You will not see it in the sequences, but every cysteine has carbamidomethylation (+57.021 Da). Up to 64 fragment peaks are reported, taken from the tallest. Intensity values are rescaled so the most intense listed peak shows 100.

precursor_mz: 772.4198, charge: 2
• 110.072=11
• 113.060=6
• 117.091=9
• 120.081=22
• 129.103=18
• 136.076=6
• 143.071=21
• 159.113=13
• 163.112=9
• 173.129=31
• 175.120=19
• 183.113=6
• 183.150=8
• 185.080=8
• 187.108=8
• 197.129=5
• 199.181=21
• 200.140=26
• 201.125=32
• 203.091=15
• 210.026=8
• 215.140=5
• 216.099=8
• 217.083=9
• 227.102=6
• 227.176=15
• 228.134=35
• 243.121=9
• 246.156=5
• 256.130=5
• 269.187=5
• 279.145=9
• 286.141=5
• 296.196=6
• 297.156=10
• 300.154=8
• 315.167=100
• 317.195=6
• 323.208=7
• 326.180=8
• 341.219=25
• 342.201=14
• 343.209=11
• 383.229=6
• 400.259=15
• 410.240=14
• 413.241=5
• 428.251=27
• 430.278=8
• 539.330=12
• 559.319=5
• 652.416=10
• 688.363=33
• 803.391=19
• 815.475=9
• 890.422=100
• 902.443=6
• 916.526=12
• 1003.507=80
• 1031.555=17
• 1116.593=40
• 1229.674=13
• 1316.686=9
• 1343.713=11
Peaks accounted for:
175.120,y1 +R
246.156,y2 +A
317.195,y3 +A
430.278,y4 +L
559.319,y5 +E
688.363,y6 +E
803.391,y7 +D
890.422,y8 +S
1003.507,y9 +I
1116.593,y10 +L
1229.674,y11 +L
1343.713,y12 +N
201.125,b2 +SI
315.167,b3 +N
428.251,b4 +L
183.113,b2-H2O
297.156,b3-H2O
410.240,b4-H2O
173.129,a2
400.259,a4
199.181,int LL-CO
200.140,int IN-CO
227.176,int LL
228.134,int IN
341.219,int INL
Hits:
#1 SINLLISDEELAAR	99%
Modifications: none | Monoisotopic mass: 1542.8253 Da | Precursor mass error: -0.2 ppm | Backbone bonds with an ion: 12 of 13 | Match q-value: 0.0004

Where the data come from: Enzyme used for proteolysis: trypsin. Instrument = Q Exactive HF; fragmentation = HCD.